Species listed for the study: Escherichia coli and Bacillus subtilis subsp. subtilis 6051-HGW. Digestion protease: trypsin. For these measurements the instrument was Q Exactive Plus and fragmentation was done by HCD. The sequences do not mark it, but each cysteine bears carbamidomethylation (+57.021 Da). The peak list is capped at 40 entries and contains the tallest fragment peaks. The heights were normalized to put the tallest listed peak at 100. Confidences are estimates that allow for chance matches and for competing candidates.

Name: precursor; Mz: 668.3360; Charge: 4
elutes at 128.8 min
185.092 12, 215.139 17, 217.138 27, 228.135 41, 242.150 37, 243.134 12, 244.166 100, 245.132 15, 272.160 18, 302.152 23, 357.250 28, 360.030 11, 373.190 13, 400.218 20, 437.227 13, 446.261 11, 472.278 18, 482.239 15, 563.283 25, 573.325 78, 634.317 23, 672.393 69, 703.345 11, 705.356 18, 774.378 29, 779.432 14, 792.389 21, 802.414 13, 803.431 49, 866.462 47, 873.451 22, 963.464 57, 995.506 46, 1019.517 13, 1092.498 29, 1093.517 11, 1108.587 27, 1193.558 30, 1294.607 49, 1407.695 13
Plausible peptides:
1. SALQYAASVAGLMITTECMVTDLPK (prob. 99%)
Modified residues: only the fixed ones | Cleavages seen: 18 of 24 | Species: Escherichia coli
Fragment annotation:
185.092 12 = ?, 215.139 17 = internal IT, 217.138 27 = internal LM-CO, 228.135 41 = ?, 242.150 37 = internal LQ, 243.134 12 = ?, 244.166 100 = y2, 245.132 15 = internal LM, 272.160 18 = b3, 302.152 23 = internal GLM, 357.250 28 = y3, 360.030 11 = ?, 373.190 13 = internal AGLM, 400.218 20 = b4, 437.227 13 = ?, 446.261 11 = ?, 472.278 18 = y4, 482.239 15 = y8(2+), 563.283 25 = b5, 573.325 78 = y5, 634.317 23 = b6, 672.393 69 = y6, 703.345 11 = ?, 705.356 18 = b7, 774.378 29 = b8-H2O, 779.432 14 = ?, 792.389 21 = b8, 802.414 13 = ?, 803.431 49 = y7, 866.462 47 = ?, 873.451 22 = b9-H2O, 963.464 57 = y8, 995.506 46 = ?, 1019.517 13 = b11, 1092.498 29 = y9, 1093.517 11 = ?, 1108.587 27 = ?, 1193.558 30 = y10, 1294.607 49 = y11, 1407.695 13 = y12
Likely also present: AGVLESSFVAEVK (2+), giving b3 228.135, y4 446.261, y7 779.432, y8 866.462, y9 995.506, y10 1108.587